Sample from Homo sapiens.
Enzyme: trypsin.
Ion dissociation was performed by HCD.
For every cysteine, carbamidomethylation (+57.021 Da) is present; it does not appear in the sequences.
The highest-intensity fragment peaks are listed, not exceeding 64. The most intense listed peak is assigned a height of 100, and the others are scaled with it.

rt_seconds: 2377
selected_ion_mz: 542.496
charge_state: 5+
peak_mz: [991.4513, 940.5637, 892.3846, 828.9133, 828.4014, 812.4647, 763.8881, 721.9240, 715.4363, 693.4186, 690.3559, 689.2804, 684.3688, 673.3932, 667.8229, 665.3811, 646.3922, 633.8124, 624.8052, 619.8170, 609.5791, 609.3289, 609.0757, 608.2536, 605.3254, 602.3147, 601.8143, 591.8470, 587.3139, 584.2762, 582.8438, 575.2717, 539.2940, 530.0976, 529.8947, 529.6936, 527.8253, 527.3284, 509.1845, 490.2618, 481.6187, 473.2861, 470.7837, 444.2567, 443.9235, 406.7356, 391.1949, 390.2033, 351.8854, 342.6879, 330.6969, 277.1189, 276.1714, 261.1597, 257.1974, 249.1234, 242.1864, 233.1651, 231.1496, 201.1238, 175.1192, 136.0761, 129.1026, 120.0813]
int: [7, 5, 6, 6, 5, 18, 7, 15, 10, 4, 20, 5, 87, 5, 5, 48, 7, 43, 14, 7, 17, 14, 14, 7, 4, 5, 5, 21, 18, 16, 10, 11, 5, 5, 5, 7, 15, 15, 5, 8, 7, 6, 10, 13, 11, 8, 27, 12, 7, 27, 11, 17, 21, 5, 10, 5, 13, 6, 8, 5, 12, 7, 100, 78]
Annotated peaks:
175.1192,y1
391.1949,y3
490.2618,y4
587.3139,y5
684.3688,y6
342.6879,y6 2+
812.4647,y7
406.7356,y7 2+
940.5637,y8
470.7837,y8 2+
527.3284,y9 2+
351.8854,y9 3+
591.8470,y10 2+
665.3811,y11 2+
443.9235,y11 3+
721.9240,y12 2+
481.6187,y12 3+
276.1714,b2
330.6969,b5 2+
584.2762,b10 2+
633.8124,b11 2+
690.3559,b12 2+
763.8881,b13 2+
582.8438,y10-H2O 2+
575.2717,b10-H2O 2+
624.8052,b11-H2O 2+
529.6936,p-CH4SO 5+
201.1238,internal TV
233.1651,internal LF-CO
242.1864,internal KI
249.1234,internal FE-CO
257.1974,internal KK
261.1597,internal LF
277.1189,internal FE
390.2033,internal LFE
120.0813,Imm-F
444.2567,y11 3+ M+1
527.8253,y9 2+ M+1
529.8947,p-CH4SO 5+ M+1
530.0976,p-CH4SO 5+ M+2
Peptide: FKIRDM[Oxidation]DSGTVLFEIKKPPVSER
Chance of being right: 99%
Modifications: oxidation on M6
Formula: C121H198N32O36S
Theoretical neutral mass: 2707.4367 Da
Matched intensity: 72%
Organism: Homo sapiens
Observed mass: 2707.444 Da